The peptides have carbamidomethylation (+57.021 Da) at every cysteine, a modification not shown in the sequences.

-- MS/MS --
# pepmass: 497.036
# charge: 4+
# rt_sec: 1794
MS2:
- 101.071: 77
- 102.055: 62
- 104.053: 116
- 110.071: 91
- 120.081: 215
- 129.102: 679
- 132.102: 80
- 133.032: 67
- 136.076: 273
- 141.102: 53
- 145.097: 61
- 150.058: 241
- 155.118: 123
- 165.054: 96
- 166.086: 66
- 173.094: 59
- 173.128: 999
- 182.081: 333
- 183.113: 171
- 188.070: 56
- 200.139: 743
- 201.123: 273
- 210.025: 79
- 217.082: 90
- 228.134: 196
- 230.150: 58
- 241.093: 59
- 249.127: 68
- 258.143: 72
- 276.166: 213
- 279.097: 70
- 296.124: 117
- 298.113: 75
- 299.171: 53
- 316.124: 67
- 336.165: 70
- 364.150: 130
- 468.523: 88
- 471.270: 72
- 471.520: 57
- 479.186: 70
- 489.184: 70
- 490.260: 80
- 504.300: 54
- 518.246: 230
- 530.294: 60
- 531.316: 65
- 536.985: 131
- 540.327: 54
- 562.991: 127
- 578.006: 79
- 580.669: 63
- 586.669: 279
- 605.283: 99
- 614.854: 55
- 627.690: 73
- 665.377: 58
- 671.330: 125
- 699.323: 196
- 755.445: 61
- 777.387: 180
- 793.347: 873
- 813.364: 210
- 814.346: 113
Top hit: NLATKQTPKEGVKVNKVM
Assignment confidence: fairly confident, 85%
Explained intensity: 22%; Bond coverage: 7 of 17; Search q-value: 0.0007; From protein: Succinate--CoA ligase [GDP-forming] subunit beta, mitochondrial (SUCLG2, Q96I99); Position in protein: 124-141; Organism: Homo sapiens; Measured neutral mass: 1984.115 Da; Residues the ladder does not order: T4-Q6, P8-K16
Fragment annotation:
101.071	imm Q
102.055	imm E
104.053	imm M
150.058	y1+
200.139	a2+
228.134	b2+
249.127	y2+
299.171	b3+
468.523	y17++++
562.991	y15+++
586.669	y16+++
614.854	y11++
665.377	y12++

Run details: Sample species: Homo sapiens. Proteins were proteolysed with chymotrypsin. How were the spectra acquired? On Q Exactive Plus, using HCD.